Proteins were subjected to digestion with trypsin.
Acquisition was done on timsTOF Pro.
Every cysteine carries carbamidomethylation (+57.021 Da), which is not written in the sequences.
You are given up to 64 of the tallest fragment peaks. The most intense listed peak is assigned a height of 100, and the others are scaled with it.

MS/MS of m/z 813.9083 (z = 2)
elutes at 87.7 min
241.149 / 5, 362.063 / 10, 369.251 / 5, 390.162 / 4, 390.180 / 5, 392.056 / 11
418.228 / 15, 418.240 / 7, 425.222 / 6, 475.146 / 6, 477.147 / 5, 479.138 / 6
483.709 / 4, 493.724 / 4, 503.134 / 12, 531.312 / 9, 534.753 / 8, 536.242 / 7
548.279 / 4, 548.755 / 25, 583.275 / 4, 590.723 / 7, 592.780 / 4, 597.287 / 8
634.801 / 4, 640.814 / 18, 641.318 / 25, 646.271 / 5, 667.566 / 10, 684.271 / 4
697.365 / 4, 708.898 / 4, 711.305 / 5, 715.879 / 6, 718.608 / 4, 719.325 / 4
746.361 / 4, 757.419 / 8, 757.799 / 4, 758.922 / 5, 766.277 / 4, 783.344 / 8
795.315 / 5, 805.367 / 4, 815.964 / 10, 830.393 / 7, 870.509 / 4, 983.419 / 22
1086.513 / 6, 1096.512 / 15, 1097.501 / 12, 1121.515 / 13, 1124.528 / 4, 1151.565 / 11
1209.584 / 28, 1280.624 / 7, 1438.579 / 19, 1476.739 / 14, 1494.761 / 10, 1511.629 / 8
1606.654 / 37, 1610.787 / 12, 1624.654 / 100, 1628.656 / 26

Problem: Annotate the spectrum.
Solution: 418.228 -> y_4+ | 531.312 -> y_5+ | 684.271 -> b_6+ | 783.344 -> b_7+ | 983.419 -> b_9+ | 1096.512 -> b_10+ | 548.755 -> b_10++ | 1209.584 -> b_11+ | 1280.624 -> b_12+ | 640.814 -> b_12++ | 697.365 -> b_13++ | 1494.761 -> b_14+ | 483.709 -> b_9-NH3++ | 1476.739 -> b_14-H2O+ | 641.318 -> b_12++ isotope

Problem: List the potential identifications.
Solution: EHM[Oxidation]GNVVEALIALTN (99%)